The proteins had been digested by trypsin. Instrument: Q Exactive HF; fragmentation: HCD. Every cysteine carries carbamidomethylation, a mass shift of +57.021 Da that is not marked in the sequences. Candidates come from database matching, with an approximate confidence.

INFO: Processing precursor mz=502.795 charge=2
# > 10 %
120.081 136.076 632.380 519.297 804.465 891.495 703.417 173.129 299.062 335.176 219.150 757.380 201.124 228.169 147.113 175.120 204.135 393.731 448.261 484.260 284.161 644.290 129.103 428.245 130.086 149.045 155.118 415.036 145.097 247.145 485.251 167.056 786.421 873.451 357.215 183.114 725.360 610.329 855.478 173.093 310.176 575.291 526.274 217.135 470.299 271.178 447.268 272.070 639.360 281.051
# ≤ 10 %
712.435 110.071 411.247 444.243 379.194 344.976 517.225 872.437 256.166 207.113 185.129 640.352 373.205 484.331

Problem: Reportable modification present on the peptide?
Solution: No, nothing to report.

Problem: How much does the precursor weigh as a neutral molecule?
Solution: 1003.575 Da. Working: subtract the proton mass 1.00728 from the m/z, then multiply by 2.

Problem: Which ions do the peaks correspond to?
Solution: 147.113 is y1 +K | 204.135 is y2 +G | 335.176 is y3 +M | 448.261 is y4 +L | 519.297 is y5 +A | 632.380 is y6 +I | 703.417 is y7 +A | 804.465 is y8 +T | 891.495 is y9 +S | 201.124 is b2 +LS | 373.205 is b4 +TA | 129.103 is y1-H2O | 130.086 is y1-NH3 | 393.731 is y8-H2O(2+) | 183.114 is b2-H2O | 284.161 is b3-H2O | 173.129 is a2 | 145.097 is int(TA-CO) | 173.093 is int(TA) | 185.129 is int(AI) | 256.166 is int(AIA) | 357.215 is int(TAIA)

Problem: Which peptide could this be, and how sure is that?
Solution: LSTAIALMGK
Chance of being right: 99%

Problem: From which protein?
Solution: ATP binding cassette subfamily A member 14 (ABCA14, F6UX18), residues 1460 to 1469.

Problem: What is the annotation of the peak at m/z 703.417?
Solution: The ion observed at m/z 703.417 is y7. It represents the last 7 residues (AIALMGK), charge 1+.